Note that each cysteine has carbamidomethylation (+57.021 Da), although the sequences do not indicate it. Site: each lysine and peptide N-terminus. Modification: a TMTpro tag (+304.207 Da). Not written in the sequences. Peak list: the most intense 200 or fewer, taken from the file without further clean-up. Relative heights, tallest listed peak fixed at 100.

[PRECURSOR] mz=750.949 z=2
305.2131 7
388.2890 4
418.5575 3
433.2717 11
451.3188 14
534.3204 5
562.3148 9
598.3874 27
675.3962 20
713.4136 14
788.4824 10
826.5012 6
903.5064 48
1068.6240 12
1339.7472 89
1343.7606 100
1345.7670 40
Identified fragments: 305.2131: intact tag, 433.2717: b1, 451.3188: y1, 534.3204: a2, 562.3148: b2, 598.3874: y2, 675.3962: b3, 713.4136: y3, 788.4824: b4, 826.5012: y4, 903.5064: b5, 1068.6240: y6
Matches:
1) QELIDFK	50%
2) QELLDFK	50%

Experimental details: Source organism: Homo sapiens. Experimental condition: run type: fraction series; extract: whole proteome (no phospho-enrichment); tmt channels: vehicle (DMSO) or ALK inhibitor (AL1), monoculture or coculture with fibroblasts, 4 replicates each; fraction: 15. Cleavage enzyme: trypsin. Instrument of acquisition: Q Exactive.